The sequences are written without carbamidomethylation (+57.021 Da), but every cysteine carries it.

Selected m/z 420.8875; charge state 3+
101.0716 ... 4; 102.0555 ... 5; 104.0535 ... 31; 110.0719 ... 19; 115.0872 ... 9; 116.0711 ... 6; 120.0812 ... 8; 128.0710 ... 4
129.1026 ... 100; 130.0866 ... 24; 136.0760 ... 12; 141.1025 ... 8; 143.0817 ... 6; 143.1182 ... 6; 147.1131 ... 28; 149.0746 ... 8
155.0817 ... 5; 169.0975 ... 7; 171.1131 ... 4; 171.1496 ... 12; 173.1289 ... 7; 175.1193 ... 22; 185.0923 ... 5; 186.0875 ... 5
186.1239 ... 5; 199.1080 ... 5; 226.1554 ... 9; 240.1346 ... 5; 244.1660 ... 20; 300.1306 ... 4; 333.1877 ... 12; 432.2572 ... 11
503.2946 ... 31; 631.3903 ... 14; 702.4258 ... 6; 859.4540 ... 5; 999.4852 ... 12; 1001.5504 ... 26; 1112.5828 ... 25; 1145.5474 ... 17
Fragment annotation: 175.1193 -> y(1) | 333.1877 -> y(3) | 432.2572 -> y(4) | 503.2946 -> y(5) | 631.3903 -> y(6) | 702.4258 -> y(7) | 1001.5504 -> y(10) | 1112.5828 -> y(11)-NH3 | 300.1306 -> int. ANN | 101.0716 -> Imm-Q | 104.0535 -> Imm-M
Likeliest peptide: MQANNAKAVSAR
Assignment confidence: secure, 99%
From protein: Large ribosomal subunit protein eL29 (Rpl29, P47915)
Taxon: Mus musculus
Precursor neutral mass: 1259.641 Da
Residues the ladder does not order: M1-Q2, A3-N5, S10-A11

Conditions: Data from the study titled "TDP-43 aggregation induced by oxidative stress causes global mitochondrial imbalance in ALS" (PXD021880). Origin (species): Mus musculus. Digestion: trypsin. Mass spectrometer used: Q Exactive HF. Multiply charged fragments may be listed at their singly charged m/z, since the data were charge-deconvoluted.